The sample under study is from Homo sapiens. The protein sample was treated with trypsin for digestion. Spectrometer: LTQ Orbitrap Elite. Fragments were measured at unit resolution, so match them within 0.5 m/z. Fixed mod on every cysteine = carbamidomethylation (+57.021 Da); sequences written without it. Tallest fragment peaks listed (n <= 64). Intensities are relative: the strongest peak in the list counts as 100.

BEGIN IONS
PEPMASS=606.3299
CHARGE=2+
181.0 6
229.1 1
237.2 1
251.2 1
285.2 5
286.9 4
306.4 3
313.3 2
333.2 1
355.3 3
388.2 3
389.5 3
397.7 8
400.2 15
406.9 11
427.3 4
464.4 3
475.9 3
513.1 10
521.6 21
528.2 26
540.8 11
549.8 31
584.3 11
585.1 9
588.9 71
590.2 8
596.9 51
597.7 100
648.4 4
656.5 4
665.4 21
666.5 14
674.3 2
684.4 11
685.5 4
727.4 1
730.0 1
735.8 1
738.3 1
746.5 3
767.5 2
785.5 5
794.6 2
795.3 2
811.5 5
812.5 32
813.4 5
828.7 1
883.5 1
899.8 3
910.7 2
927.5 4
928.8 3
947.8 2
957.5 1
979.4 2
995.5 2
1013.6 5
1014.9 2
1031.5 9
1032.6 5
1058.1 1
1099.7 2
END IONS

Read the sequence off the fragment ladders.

With a charge of 2+, the precursor at m/z 606.3299 amounts to 1210.645 Da as a neutral molecule.

y ions in order from the C-terminus, measured from water plus a proton (19.018):
y 181.0: +162.0 = residues left unassigned
y 313.3: +132.3 = residues left unassigned
y 427.3: +114.0 = N
y 528.2: +100.9 = T
y 665.4: +137.2 = H
y 812.5: +147.1 = F
y 927.5: +115.0 = D
From the end of the y ladder to the whole peptide (MH+): 284.2 = a gap (could be F + H, or H + M(+15.99), or K/Q + R, in either order)

Start at 1.007 (a proton) and follow the b series from the N-terminus:
b 285.2: +284.2 = a gap (could be F + H, or H + M(+15.99), or K/Q + R, in either order)
b 400.2: +115.0 = D
b 684.4: +284.2 = a gap (could be F + H, or H + M(+15.99), or K/Q + R, in either order)
b 1031.5: +347.1 = residues left unassigned
Beyond the last b ion, up to the whole peptide (MH+, less water): 162.1 = residues left unassigned

The steps fix [284.2]DFHTN[132.3][162.0], where a mass stands for residues that they leave open.

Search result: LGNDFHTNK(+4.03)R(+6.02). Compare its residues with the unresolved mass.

284.2 = LGN (calculated 284.148)
132.3 = K(+4.03) (calculated 132.120)
162.0 = R(+6.02) (calculated 162.121)
Peptide mass: 1210.645 Da (calculated).

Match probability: 99%
What each peak is:
mz,ion
597.7,parent-18^2
812.5,y(6)
549.8,y(9)^2
528.2,y(4)
521.6,y(8)^2
665.4,y(5)
400.2,b(4)
406.9,y(6)^2
540.8,y(9)-18^2
684.4,b(6)
1031.5,b(9)
397.7,y(6)-18^2
181.0,y(1)
813.4,y(6) iso1
285.2,b(3)
1013.6,b(9)-18
1032.6,b(9) iso1
427.3,y(3)
927.5,y(7)
648.4,y(5)-17
685.5,b(6) iso1
464.4,y(7)^2
794.6,y(6)-18
313.3,y(2)